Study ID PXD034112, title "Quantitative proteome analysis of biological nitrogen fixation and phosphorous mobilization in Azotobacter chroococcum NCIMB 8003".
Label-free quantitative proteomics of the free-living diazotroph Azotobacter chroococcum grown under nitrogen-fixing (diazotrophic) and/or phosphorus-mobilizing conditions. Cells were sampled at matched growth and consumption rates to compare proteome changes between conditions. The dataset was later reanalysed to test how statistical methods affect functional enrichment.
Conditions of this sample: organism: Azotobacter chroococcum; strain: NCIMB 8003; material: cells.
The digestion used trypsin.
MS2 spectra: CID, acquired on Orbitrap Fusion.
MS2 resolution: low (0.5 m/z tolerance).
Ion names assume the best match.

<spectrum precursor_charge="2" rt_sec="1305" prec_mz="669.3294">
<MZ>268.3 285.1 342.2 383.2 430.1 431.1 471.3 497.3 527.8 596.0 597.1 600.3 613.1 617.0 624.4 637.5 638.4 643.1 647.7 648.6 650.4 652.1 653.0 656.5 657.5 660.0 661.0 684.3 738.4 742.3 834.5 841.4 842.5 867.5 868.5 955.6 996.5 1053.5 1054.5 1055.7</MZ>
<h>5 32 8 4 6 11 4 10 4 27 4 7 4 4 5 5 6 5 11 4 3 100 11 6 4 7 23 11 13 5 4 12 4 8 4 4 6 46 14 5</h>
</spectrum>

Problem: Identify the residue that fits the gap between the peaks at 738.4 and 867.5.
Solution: A difference of 129.1 is observed; it matches glutamate (E), residue mass 129.0.

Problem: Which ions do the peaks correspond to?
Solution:
383.2	y3 +AHR
497.3	y4 +N
738.4	y7 +AAV
867.5	y8 +E
996.5	y9 +E
1053.5	y10 +G
596.0	y11 2+ +H
285.1	b2 +FH
342.2	b3 +G
471.3	b4 +E
600.3	b5 +E
742.3	b7 +AA
841.4	b8 +V
955.6	b9 +N
842.5	b8 M+1
868.5	y8 M+1
1054.5	y10 M+1

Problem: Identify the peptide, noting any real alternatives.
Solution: FHGEEAAVNAHR (0.99)

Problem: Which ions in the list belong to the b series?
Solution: b2, b3, b4, b5, b7, b8 and b9.